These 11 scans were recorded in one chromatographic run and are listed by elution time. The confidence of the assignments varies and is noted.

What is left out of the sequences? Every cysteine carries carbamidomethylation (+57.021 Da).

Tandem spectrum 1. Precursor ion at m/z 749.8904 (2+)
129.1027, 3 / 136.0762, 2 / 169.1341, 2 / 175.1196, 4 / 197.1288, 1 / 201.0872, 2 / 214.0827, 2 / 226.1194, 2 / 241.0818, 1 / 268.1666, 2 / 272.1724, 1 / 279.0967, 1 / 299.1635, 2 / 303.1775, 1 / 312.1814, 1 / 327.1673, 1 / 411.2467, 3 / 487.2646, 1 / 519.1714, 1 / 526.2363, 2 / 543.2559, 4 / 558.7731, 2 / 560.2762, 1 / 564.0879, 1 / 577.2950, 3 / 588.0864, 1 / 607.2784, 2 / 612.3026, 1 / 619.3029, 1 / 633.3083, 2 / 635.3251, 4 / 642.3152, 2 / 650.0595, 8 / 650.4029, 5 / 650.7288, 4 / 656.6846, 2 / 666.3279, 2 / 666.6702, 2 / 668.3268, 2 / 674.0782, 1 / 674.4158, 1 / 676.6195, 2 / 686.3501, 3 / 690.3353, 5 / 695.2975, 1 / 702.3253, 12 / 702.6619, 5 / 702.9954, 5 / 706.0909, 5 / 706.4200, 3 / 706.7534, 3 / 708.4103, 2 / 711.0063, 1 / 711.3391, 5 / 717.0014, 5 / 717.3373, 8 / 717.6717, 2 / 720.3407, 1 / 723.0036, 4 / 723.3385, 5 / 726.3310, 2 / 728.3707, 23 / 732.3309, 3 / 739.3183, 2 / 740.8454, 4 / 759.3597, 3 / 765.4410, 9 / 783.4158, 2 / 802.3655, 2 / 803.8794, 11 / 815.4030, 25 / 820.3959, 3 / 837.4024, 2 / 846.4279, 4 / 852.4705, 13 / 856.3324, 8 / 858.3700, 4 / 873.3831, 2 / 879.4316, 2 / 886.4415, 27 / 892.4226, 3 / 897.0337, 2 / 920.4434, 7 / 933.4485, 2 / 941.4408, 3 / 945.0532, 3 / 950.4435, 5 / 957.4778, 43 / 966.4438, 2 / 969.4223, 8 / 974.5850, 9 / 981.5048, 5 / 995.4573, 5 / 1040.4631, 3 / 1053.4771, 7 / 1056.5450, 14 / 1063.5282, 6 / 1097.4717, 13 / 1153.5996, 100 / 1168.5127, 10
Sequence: GSSLPVAASPAQEQR with an M+1 precursor, confident
PTMs: none
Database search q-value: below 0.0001
Neutral mass: 1497.766 Da (M+1 peak)
Peak identities: 169.1341 = int(PV-CO) | 175.1196 = y1 | 197.1288 = int(PV) | 214.0827 = b3-H2O | 268.1666 = int(PVA) | 303.1775 = y2 | 327.1673 = b4-H2O | 543.2559 = y4-NH3 | 560.2762 = y4 | 711.3391 = y6-NH3 | 728.3707 = y6 | 815.4030 = y7 | 886.4415 = y8 | 957.4778 = y9 | 1056.5450 = y10 | 1153.5996 = y11

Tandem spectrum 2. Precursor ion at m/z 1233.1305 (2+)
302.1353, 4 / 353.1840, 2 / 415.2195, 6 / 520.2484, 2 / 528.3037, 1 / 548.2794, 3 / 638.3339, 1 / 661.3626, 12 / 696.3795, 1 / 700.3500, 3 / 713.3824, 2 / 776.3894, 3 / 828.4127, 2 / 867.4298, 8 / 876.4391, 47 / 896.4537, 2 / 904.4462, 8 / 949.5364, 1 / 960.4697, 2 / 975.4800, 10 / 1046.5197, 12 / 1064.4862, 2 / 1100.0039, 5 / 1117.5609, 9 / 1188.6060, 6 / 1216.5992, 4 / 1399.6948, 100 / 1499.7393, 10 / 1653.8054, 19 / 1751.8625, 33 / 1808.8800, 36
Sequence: TAELIQGPPGTPGGAAAAGADLSAQSR with an M+1 precursor, confident
PTMs: none
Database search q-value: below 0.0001
Neutral mass: 2464.246 Da (M+1 peak)
Peak identities: 302.1353 = b3 | 353.1840 = int(PPGT) | 415.2195 = b4 | 528.3037 = b5 | 548.2794 = y5 | 661.3626 = y6 | 700.3500 = y16 2+ | 713.3824 = b7 | 776.3894 = y7 | 867.4298 = y20-H2O 2+ | 876.4391 = y20 2+ | 904.4462 = y9 | 960.4697 = y22-NH3 2+ | 975.4800 = y10 | 1046.5197 = y11 | 1117.5609 = y12 | 1188.6060 = y13 | 1399.6948 = y16 | 1751.8625 = y20 | 1808.8800 = y21

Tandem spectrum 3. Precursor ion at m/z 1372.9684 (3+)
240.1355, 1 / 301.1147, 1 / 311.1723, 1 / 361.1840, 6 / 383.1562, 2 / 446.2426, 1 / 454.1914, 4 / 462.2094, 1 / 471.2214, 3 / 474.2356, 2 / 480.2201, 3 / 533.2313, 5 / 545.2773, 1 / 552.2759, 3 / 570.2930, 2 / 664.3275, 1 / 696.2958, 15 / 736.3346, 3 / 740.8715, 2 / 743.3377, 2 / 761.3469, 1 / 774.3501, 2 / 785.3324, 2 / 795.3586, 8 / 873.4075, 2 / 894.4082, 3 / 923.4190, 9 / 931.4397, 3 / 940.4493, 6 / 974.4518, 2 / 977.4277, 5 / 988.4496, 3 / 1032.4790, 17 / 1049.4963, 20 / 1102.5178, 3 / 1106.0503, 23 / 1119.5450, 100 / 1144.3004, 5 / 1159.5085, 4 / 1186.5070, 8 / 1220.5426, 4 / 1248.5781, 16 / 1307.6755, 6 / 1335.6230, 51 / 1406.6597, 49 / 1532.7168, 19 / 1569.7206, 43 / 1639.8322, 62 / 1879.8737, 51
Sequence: QGDVAVPSHGTPPGYTYGYASEPAAAYASEPVQVYGDGER with an M+3 precursor, probable
PTMs: none
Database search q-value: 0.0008
Neutral mass: 4115.883 Da (M+3 peak)
Peak identities: 240.1355 = int(PAA) | 301.1147 = b3 | 311.1723 = int(PAAA) | 361.1840 = y3 | 383.1562 = b4-NH3 | 454.1914 = b5-NH3 | 462.2094 = y8 2+ | 471.2214 = b5 | 474.2356 = int(PAAAY) | 480.2201 = int(PSHGT) | 533.2313 = y5 | 552.2759 = b6-H2O | 570.2930 = b6 | 696.2958 = y6 | 774.3501 = b16-NH3 2+ | 795.3586 = y7 | 873.4075 = b9-H2O | 923.4190 = y8 | 931.4397 = b10-NH3 | 940.4493 = y18 2+ | 974.4518 = b19 2+ | 1032.4790 = b11-NH3 | 1049.4963 = b11 | 1102.5178 = y10-NH3 | 1119.5450 = y10 | 1248.5781 = y11 | 1335.6230 = y12 | 1406.6597 = y13 | 1569.7206 = y14 | 1879.8737 = y18

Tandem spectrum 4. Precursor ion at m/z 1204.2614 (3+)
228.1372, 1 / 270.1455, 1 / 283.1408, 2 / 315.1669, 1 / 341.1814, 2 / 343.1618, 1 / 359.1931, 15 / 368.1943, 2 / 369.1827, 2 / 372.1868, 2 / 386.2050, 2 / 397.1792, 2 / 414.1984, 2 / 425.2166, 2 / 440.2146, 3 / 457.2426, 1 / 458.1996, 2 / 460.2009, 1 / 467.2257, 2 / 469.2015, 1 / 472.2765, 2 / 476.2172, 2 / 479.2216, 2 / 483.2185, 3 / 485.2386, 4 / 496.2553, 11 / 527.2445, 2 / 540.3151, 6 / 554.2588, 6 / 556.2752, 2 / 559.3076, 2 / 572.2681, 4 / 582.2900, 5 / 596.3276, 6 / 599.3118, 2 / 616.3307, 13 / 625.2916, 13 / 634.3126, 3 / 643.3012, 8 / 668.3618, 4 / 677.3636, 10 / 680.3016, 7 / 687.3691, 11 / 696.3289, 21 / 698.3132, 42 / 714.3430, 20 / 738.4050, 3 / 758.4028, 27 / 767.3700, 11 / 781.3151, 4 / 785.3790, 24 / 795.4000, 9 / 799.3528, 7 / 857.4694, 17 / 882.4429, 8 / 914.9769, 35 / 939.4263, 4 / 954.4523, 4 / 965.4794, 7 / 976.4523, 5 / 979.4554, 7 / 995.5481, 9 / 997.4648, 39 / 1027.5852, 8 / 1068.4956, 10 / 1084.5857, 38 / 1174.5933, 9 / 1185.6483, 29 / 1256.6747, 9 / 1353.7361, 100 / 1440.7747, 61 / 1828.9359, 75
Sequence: AN[Deamidated]GVAASAAAPTTPGQNVSDPGSFSPATGGLVAAGSLPDK with an M+1 precursor, probable
PTMs: deamidation on N2
Neutral mass: 3609.762 Da (M+1 peak)
Peak identities: 270.1455 = int(APT) | 283.1408 = int(PGQ) | 315.1669 = a4 | 341.1814 = y3-H2O | 343.1618 = b4 | 359.1931 = y3 | 386.2050 = a5 | 414.1984 = b5 | 457.2426 = a6 | 467.2257 = b6-H2O | 472.2765 = y4 | 476.2172 = int(PGSFS) | 485.2386 = b6 | 496.2553 = int(PGQNV) | 554.2588 = b7-H2O | 559.3076 = y5 | 572.2681 = b7 | 582.2900 = int(PTTPGQ) | 599.3118 = y6-NH3 | 616.3307 = y6 | 625.2916 = b8-H2O | 643.3012 = b8 | 668.3618 = y15-H2O 2+ | 677.3636 = y15 2+ | 687.3691 = y7 | 696.3289 = b9-H2O | 714.3430 = b9 | 758.4028 = y8 | 767.3700 = b10-H2O | 785.3790 = b10 | 857.4694 = y9 | 882.4429 = b11 | 914.9769 = y20 2+ | 965.4794 = b12-H2O | 1027.5852 = y11 | 1084.5857 = y12 | 1185.6483 = y13 | 1256.6747 = y14 | 1353.7361 = y15 | 1440.7747 = y16 | 1828.9359 = y20

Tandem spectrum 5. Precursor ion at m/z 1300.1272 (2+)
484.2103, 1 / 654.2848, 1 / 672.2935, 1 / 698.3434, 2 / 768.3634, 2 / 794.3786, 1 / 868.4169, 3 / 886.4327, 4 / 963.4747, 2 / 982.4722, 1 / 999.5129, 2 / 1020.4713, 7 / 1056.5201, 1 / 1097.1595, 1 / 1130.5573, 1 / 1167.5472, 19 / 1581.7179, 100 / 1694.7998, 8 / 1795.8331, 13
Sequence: ATSGNASTLTIPTTDFPESEQQFR with an M+1 precursor, probable
PTMs: none
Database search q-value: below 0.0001
Neutral mass: 2598.240 Da (M+1 peak)
Peak identities: 484.2103 = b6-H2O | 672.2935 = b8-H2O | 794.3786 = y6 | 886.4327 = b10-H2O | 999.5129 = b11-H2O | 1020.4713 = y8 | 1167.5472 = y9 | 1581.7179 = y13 | 1694.7998 = y14 | 1795.8331 = y15

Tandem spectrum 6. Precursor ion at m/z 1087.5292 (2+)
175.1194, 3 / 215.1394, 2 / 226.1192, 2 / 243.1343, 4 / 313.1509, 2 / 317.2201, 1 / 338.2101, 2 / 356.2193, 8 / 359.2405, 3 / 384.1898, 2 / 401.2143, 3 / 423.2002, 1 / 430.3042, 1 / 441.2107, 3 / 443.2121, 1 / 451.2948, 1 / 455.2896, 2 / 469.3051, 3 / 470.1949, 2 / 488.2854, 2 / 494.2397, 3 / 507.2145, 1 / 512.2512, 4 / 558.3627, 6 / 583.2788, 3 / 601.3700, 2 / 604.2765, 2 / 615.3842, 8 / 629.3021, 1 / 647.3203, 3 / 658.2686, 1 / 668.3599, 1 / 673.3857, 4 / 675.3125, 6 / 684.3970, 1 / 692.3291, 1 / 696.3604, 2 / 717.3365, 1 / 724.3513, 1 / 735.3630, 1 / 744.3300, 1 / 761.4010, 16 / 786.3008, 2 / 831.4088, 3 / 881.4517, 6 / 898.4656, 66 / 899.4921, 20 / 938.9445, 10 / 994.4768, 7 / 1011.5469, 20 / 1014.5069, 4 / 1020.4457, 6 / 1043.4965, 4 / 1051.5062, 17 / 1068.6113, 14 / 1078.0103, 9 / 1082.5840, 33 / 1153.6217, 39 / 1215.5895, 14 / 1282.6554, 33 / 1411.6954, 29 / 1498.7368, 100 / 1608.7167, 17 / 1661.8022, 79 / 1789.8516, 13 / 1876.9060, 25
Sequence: APQSQYSEEAAIHCLEALR with an M+1 precursor, confident
PTMs: only the fixed ones
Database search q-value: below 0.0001
Neutral mass: 2173.044 Da (M+1 peak)
Peak identities: 175.1194 = y1 | 215.1394 = int(LE-CO) | 226.1192 = int(PQ) | 243.1343 = int(LE) | 313.1509 = int(PQS) | 359.2405 = y3 | 384.1898 = b4 | 441.2107 = int(PQSQ) | 488.2854 = y4 | 494.2397 = b5-H2O | 512.2512 = b5 | 601.3700 = y5 | 604.2765 = int(PQSQY) | 647.3203 = a6 | 675.3125 = b6 | 744.3300 = b7-H2O | 761.4010 = y6 | 831.4088 = y14 2+ | 898.4656 = y7 | 938.9445 = y16 2+ | 994.4768 = y17-NH3 2+ | 1011.5469 = y8 | 1051.5062 = y18 2+ | 1078.0103 = precursor-H2O 2+ | 1082.5840 = y9 | 1153.6217 = y10 | 1282.6554 = y11 | 1411.6954 = y12 | 1498.7368 = y13 | 1661.8022 = y14 | 1789.8516 = y15 | 1876.9060 = y16

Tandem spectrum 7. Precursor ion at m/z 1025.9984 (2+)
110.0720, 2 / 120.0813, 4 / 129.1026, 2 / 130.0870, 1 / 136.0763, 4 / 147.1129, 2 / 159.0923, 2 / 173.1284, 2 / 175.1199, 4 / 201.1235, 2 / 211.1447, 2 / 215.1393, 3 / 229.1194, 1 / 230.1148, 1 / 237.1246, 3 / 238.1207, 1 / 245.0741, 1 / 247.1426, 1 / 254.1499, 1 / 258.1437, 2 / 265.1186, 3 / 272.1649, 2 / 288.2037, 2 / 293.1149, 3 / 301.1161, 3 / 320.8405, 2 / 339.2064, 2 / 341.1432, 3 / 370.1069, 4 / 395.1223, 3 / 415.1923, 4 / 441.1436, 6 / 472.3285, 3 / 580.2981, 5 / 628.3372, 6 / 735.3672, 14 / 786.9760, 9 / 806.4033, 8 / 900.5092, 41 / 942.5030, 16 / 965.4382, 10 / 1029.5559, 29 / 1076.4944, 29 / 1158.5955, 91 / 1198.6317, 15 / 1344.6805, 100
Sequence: YENGELWEEGLEEALLR with an M+1 precursor, probable or YEN[Deamidated]GELWEEGLEEALLR, unlikely
PTMs: none
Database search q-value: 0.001
Neutral mass: 2049.982 Da (M+1 peak)
Peak identities under the best match: 136.0763 = immonium Y | 159.0923 = immonium W | 175.1199 = y1 | 265.1186 = a2 | 288.2037 = y2 | 293.1149 = b2 | 301.1161 = int(ENG) | 472.3285 = y4 | 900.5092 = y8 | 1029.5559 = y9 | 1158.5955 = y10 | 1344.6805 = y11

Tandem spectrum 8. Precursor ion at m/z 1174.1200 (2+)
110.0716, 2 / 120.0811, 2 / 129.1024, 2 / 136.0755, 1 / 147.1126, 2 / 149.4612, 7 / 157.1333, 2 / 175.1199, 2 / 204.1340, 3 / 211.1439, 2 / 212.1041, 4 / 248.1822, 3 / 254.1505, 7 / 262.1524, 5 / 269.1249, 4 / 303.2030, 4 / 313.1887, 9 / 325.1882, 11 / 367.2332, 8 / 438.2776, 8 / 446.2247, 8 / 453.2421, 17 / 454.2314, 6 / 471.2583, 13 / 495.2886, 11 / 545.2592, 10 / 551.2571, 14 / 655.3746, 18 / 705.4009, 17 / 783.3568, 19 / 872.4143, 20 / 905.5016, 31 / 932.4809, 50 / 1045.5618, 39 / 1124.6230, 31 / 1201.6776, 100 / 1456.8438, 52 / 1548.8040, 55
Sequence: ALQASLAADAELTADTVSMAIVGK with an M+1 precursor, probable
PTMs: none
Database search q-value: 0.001
Neutral mass: 2346.225 Da (M+1 peak)
Peak identities: 129.1024 = y1-H2O | 147.1126 = y1 | 157.1333 = a2 | 204.1340 = y2 | 303.2030 = y3 | 313.1887 = b3 | 453.2421 = b5-H2O | 454.2314 = b5-NH3 | 471.2583 = b5 | 655.3746 = b7 | 705.4009 = y7 | 905.5016 = y9

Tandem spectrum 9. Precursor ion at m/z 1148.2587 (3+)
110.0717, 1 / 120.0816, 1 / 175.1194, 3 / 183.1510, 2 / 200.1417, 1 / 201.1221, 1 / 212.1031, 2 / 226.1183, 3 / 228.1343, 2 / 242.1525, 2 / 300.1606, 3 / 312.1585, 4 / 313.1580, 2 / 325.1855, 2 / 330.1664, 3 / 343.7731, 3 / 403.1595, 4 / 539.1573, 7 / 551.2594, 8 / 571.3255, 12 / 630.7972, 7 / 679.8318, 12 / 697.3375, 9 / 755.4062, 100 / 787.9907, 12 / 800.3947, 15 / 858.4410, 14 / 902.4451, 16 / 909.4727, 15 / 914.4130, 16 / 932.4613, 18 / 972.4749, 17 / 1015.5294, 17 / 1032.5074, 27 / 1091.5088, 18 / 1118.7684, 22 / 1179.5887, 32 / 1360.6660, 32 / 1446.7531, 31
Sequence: VTAVCTMGRDPVAVAAVELLEQNLM[Oxidation]PSPGELR with an M+3 precursor, likely or VTAVCTMGRDPVAVAAVELLEQN[Deamidated]LM[Oxidation]PSPGELR with an M+2 precursor, unlikely
Neutral mass: 3441.754 Da (M+3 peak)
Peak identities under the best match: 175.1194 = y1 | 200.1417 = int(NL-CO) | 201.1221 = b2 | 228.1343 = int(NL) | 242.1525 = int(AVA) | 312.1585 = int(DPV) | 571.3255 = y5 | 679.8318 = b13 2+ | 755.4062 = y7 | 800.3947 = b16 2+ | 902.4451 = y8 | 1015.5294 = y9 | 1091.5088 = b10 | 1446.7531 = y27-NH3 2+

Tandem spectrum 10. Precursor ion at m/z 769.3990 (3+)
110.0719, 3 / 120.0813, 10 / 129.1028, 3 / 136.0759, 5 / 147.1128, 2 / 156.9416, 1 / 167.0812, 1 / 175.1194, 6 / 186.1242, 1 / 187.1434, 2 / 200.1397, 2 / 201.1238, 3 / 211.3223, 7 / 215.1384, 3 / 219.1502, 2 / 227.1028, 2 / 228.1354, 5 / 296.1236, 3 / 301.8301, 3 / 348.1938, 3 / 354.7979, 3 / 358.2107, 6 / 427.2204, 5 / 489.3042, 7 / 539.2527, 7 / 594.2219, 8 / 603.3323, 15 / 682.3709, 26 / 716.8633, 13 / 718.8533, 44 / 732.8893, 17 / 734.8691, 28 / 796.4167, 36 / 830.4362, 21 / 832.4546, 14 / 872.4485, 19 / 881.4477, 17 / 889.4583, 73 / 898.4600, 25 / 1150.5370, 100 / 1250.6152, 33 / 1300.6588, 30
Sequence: LNPSEIAALFVTCGIDDIQTK with an M+1 precursor, probable
PTMs: only the fixed ones
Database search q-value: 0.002
Neutral mass: 2305.175 Da (M+1 peak)
Peak identities: 120.0813 = immonium F | 129.1028 = y1-H2O | 147.1128 = y1 | 200.1397 = a2 | 201.1238 = int(VT) | 228.1354 = b2 | 348.1938 = int(FVT) | 358.2107 = y3-H2O | 427.2204 = int(PSEI) | 489.3042 = y4 | 796.4167 = b8 | 832.4546 = y7 | 872.4485 = y8-NH3 | 889.4583 = y8 | 1150.5370 = y10

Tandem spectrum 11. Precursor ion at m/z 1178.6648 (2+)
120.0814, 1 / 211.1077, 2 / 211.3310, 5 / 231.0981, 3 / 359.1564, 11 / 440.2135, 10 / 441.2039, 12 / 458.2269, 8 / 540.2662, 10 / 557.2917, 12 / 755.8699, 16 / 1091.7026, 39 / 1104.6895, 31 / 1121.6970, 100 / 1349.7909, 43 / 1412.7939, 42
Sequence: QTEVVILCGAVPALLM[Oxidation]LLSSPK with an M+1 precursor, possible
Neutral mass: 2355.315 Da (M+1 peak)
Peak identities: 359.1564 = b3 | 440.2135 = b4-H2O | 441.2039 = b4-NH3 | 458.2269 = b4 | 540.2662 = b5-NH3 | 557.2917 = b5 | 1121.6970 = y11-CH4SO | 1412.7939 = y14

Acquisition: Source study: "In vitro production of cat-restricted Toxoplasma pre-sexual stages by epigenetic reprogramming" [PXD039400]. Organisms in this study: Homo sapiens and Toxoplasma gondii RH. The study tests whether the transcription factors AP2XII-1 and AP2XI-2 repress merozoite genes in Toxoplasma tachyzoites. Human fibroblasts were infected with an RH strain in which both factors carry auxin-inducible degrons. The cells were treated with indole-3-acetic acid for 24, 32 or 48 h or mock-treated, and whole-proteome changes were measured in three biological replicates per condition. Conditions of this sample: strain: RH AP2XII-1 mAID / AP2XI-2 mAID; material: infected human foreskin fibroblast cells; genotype: AP2XII-1 and AP2XI-2 conditional double knockdown (auxin-inducible degron); treatment: indole-3-acetic acid (AP2 depletion); time: 48 h; medium: DMEM with 10% fetal bovine serum. Digest: trypsin. Instrument = Q Exactive HF.